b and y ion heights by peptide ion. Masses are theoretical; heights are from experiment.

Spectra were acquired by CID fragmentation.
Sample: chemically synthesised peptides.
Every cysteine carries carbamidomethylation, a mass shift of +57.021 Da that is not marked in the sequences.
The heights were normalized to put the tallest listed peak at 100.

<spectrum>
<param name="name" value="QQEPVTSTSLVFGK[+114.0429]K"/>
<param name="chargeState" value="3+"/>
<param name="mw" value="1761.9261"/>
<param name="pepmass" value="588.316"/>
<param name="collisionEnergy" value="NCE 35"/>
<m_z>195.129 257.124 297.174 346.708 386.167 389.251 403.250 446.272 483.220 497.290 540.806 591.330 593.341 640.864 683.336 689.390 692.409 753.912 770.368 805.493 808.918 817.941 892.525 958.448 993.573 1071.532</m_z>
<abundance>1 1 1 3 1 6 3 30 1 7 12 4 40 7 2 100 34 46 2 7 3 2 5 1 1 1</abundance>
<annotation>"y2++" "b2+" "y4++" "y5++" "b3+" "y2+" "y6++" "y3+" "b4+" "y8++" "y9++" "y10++" "y4+" "y11++" "b6+" "y12++" "y5+" "y13++" "b7+" "y6+" "b14++" "y14++" "y7+" "b9+" "y8+" "b10+"</annotation>
</spectrum>

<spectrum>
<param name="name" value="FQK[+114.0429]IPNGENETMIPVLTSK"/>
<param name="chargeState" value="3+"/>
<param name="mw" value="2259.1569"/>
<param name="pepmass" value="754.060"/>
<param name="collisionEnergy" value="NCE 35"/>
<m_z>224.642 234.145 274.176 276.134 316.182 322.703 335.193 364.708 379.245 444.765 448.277 450.240 495.289 514.762 518.272 547.345 559.810 571.783 616.831 631.356 636.304 644.398 681.353 686.828 709.863 728.409 757.482 808.891 815.411 842.452 857.417 871.953 888.522 899.473 906.951 963.493 989.570 993.022 1014.017 1028.516 1057.052 1118.613 1142.559 1232.656 1271.601 1361.698 1418.720</m_z>
<abundance>2 3 2 7 5 2 3 5 4 8 9 3 6 6 27 11 5 11 9 59 20 74 14 29 31 17 3 22 100 10 12 36 41 11 18 15 34 42 20 9 13 12 2 4 1 4 1</abundance>
<annotation>"y4++" "y2+" "y5++" "b2+" "b4++" "y6++" "y3+" "b5++" "y7++" "y8++" "y4+" "b7++" "y9++" "b8++" "b3+" "y5+" "y10++" "b9++" "y11++" "b4+" "b10++" "y6+" "y12++" "b11++" "y13++" "b5+" "y7+" "b13++" "y15++" "b6+" "b14++" "y16++" "y8+" "b7+" "b15++" "b16++" "y9+" "y17++" "b17++" "b8+" "y18++" "y10+" "b9+" "y11+" "b10+" "y12+" "y13+"</annotation>
</spectrum>

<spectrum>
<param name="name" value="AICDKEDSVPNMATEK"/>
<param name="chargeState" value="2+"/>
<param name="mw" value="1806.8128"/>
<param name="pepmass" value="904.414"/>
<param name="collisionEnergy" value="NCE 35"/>
<m_z>276.155 345.159 377.203 448.240 460.186 579.281 588.281 674.824 693.324 717.324 732.338 766.840 790.376 812.353 831.361 832.351 868.895 889.445 919.383 976.477 1018.451 1091.504 1220.546 1229.547 1348.641 1360.587 1431.624 1463.668 1532.672 1623.699 1661.715</m_z>
<abundance>2 1 4 4 2 3 3 8 2 9 2 1 100 30 1 21 4 9 3 22 44 19 23 2 7 4 4 4 2 2 3</abundance>
<annotation>"y2+" "b3+" "y3+" "y4+" "b4+" "y5+" "b5+" "y12++" "y6+" "b6+" "y13++" "b14++" "y7+" "y14++" "b15++" "b7+" "y15++" "y8+" "b8+" "y9+" "b9+" "y10+" "y11+" "b11+" "y12+" "b12+" "b13+" "y13+" "b14+" "y14+" "b15+"</annotation>
</spectrum>

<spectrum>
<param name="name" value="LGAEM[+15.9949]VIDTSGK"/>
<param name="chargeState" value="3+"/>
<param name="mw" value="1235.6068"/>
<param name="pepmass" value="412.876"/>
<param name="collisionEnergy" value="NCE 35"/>
<m_z>254.124 291.166 310.666 360.200 371.193 392.214 498.239 507.241 518.228 562.269 617.296 620.325 730.380</m_z>
<abundance>3 1 6 3 3 9 4 49 30 3 100 7 4</abundance>
<annotation>"y5++" "y3+" "y6++" "y7++" "b4+" "y4+" "y9++" "y5+" "b5+" "y11++" "b6+" "y6+" "b7+"</annotation>
</spectrum>

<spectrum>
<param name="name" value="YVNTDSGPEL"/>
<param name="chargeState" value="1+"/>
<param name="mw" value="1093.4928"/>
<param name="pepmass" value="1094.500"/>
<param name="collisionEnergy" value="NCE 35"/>
<m_z>358.197 377.182 415.219 478.230 502.251 593.257 617.278 680.289 718.325 737.310 832.368 834.363 931.437 963.405</m_z>
<abundance>11 5 6 6 24 29 23 43 26 43 62 5 4 100</abundance>
<annotation>"y3+" "b3+" "y4+" "b4+" "y5+" "b5+" "y6+" "b6+" "y7+" "b7+" "y8+" "b8+" "y9+" "b9+"</annotation>
</spectrum>

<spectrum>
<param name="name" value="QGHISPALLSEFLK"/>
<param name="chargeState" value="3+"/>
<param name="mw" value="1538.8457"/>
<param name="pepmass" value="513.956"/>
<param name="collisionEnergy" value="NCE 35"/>
<m_z>147.113 260.197 268.658 310.661 312.174 346.180 368.716 402.722 407.265 425.258 436.230 459.264 502.780 509.303 523.262 536.308 552.819 567.301 623.340 640.835 691.352 697.377 736.424 804.436 849.508 920.545</m_z>
<abundance>1 2 1 4 2 18 26 80 5 23 2 100 20 2 6 17 1 4 98 6 34 29 53 43 12 1</abundance>
<annotation>"y1+" "y2+" "y4++" "b6++" "y5++" "b7++" "y6++" "b8++" "y3+" "y7++" "b4+" "b9++" "b10++" "y9++" "b5+" "y4+" "y10++" "b11++" "y5+" "b12++" "b7+" "b13++" "y6+" "b8+" "y7+" "y8+"</annotation>
</spectrum>

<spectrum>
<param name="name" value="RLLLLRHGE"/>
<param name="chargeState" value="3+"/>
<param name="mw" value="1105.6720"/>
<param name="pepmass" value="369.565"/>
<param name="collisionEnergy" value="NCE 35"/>
<m_z>148.060 171.574 205.082 249.625 270.192 305.226 306.167 342.141 362.709 383.277 419.251 451.806 475.793 480.317 496.361 498.242 609.445 611.326 724.410 765.546 837.494</m_z>
<abundance>11 2 24 2 13 4 16 20 9 100 3 100 4 93 43 27 8 25 7 9 1</abundance>
<annotation>"y1+" "y3++" "y2+" "y4++" "b2+" "b5++" "y5++" "y3+" "y6++" "b3+" "y7++" "b7++" "y8++" "b8++" "b4+" "y4+" "b5+" "y5+" "y6+" "b6+" "y7+"</annotation>
</spectrum>

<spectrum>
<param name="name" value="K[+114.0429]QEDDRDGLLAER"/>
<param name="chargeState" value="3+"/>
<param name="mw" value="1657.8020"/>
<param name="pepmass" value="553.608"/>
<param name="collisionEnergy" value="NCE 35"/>
<m_z>175.119 304.162 371.204 375.199 387.211 443.704 465.262 488.283 500.246 501.218 522.775 580.289 586.271 601.367 615.273 642.813 644.810 658.388 678.331 708.839 730.300 742.852 773.415</m_z>
<abundance>2 1 6 5 2 2 20 9 3 11 100 14 4 2 27 5 48 11 1 12 2 5 17</abundance>
<annotation>"y1+" "y2+" "b2+" "y3+" "y7++" "b6++" "y8++" "y4+" "b3+" "b7++" "y9++" "y10++" "b9++" "y5+" "b4+" "b10++" "y11++" "y6+" "b11++" "y12++" "b5+" "b12++" "y7+"</annotation>
</spectrum>

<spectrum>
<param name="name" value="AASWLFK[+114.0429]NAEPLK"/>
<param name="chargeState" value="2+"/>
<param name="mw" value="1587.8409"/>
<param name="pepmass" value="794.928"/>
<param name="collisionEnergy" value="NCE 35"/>
<m_z>230.114 260.197 357.250 416.193 457.259 459.745 486.292 516.767 529.277 530.793 552.285 557.329 587.335 616.807 665.333 671.372 676.345 680.375 721.875 723.891 759.409 913.510 918.483 1032.526 1060.579 1103.563 1173.663 1232.606 1329.659 1359.742 1442.743</m_z>
<abundance>1 5 93 5 2 1 33 4 16 9 3 21 21 2 3 64 9 45 4 64 10 54 34 7 100 29 41 96 2 4 15</abundance>
<annotation>"b3+" "y2+" "y3+" "b4+" "y7++" "b7++" "y4+" "b8++" "b5+" "y8++" "b9++" "y5+" "y9++" "b10++" "b11++" "y6+" "b6+" "y10++" "b12++" "y11++" "y12++" "y7+" "b7+" "b8+" "y8+" "b9+" "y9+" "b10+" "b11+" "y10+" "b12+"</annotation>
</spectrum>

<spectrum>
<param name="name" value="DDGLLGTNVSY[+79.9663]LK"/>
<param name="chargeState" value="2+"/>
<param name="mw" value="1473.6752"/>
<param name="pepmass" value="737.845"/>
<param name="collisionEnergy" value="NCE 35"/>
<m_z>231.061 260.197 288.083 401.167 402.189 503.227 514.251 537.765 571.272 590.259 594.307 622.818 672.320 680.331 689.327 786.363 803.370 885.431 904.418 961.439 972.463 1074.523 1187.607 1215.493 1328.577</m_z>
<abundance>2 5 14 21 2 17 32 2 5 19 4 11 8 9 10 3 15 9 13 100 8 48 1 7 6</abundance>
<annotation>"b2+" "y2+" "b3+" "b4+" "y6++" "y3+" "b5+" "y9++" "b6+" "y4+" "y10++" "y11++" "b7+" "y12++" "y5+" "b8+" "y6+" "b9+" "y7+" "y8+" "b10+" "y9+" "y10+" "b11+" "b12+"</annotation>
</spectrum>

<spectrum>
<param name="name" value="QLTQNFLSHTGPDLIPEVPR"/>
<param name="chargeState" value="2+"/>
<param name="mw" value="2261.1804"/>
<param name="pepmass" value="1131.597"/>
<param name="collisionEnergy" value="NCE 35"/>
<m_z>371.240 500.283 546.806 597.336 614.309 662.836 665.859 709.375 710.420 720.349 732.367 765.917 776.891 823.504 833.433 839.452 845.452 881.960 896.473 932.484 938.531 946.481 960.502 996.015 1011.026 1035.583 1044.542 1067.568 1069.542 1092.605 1170.590 1193.652 1227.612 1324.664 1330.711 1417.743 1439.691 1530.828 1552.775 1665.859 1677.896 1791.939 1891.955 1991.023</m_z>
<abundance>9 4 1 100 3 3 3 3 16 4 1 4 4 58 5 9 6 9 6 6 6 4 38 4 10 24 13 35 25 49 10 38 6 4 24 30 14 18 9 28 4 3 5 3</abundance>
<annotation>"y3+" "y4+" "y10++" "y5+" "b11++" "b12++" "y12++" "y13++" "y6+" "b13++" "b6+" "y14++" "b14++" "y7+" "b15++" "y15++" "b7+" "b16++" "y16++" "b8+" "y8+" "b17++" "y17++" "b18++" "y18++" "y9+" "b19++" "y19++" "b9+" "y10+" "b10+" "y11+" "b11+" "b12+" "y12+" "y13+" "b13+" "y14+" "b14+" "b15+" "y15+" "y16+" "b17+" "b18+"</annotation>
</spectrum>

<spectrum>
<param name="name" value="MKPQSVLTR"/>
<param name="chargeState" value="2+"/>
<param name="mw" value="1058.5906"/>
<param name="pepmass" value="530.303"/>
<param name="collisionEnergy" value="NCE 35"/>
<m_z>175.119 243.131 260.143 389.251 392.723 400.735 464.782 488.319 575.351 703.410 800.462</m_z>
<abundance>1 2 14 2 3 49 6 2 7 3 100</abundance>
<annotation>"y1+" "b4++" "b2+" "y3+" "b7++" "y7++" "y8++" "y4+" "y5+" "y6+" "y7+"</annotation>
</spectrum>